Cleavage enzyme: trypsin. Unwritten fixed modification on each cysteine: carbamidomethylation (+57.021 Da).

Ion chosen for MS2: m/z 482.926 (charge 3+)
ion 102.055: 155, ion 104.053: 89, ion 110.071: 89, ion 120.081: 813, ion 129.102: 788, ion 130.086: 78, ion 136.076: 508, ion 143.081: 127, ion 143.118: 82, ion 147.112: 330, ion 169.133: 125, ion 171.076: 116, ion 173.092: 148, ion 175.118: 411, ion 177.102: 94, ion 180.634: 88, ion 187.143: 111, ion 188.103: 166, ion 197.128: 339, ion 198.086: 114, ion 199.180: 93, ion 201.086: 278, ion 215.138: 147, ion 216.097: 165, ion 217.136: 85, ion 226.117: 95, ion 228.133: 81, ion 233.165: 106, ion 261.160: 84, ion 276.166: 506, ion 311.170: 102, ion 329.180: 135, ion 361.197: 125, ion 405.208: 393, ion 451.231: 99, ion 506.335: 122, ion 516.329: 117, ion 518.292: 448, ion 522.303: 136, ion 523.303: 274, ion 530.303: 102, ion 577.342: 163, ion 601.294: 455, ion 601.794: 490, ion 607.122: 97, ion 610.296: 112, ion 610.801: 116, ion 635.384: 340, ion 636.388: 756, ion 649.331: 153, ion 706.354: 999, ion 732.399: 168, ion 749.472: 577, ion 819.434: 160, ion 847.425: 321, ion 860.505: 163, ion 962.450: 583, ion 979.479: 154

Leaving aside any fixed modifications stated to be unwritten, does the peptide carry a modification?
No reportable modification.

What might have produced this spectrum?
AEVTGVALGMIETR (secure)

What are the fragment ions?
[(175.118, "y1"), (276.166, "y2"), (405.208, "y3"), (518.292, "y4"), (649.331, "y5"), (706.354, "y6"), (819.434, "y7"), (201.086, "b2"), (173.092, "a2"), (228.133, "int GVA"), (329.180, "int TGVA"), (102.055, "E immonium"), (104.053, "M immonium")]

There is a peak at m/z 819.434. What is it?
The peak at m/z 819.434 is the ion y7, which here means the last 7 residues (LGMIETR), charge 1+.

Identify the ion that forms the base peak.
m/z 706.354, ion y6, the last 6 residues (GMIETR), charge 1+.

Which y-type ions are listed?
y1, y2, y3, y4, y5, y6 and y7.

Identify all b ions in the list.
b2.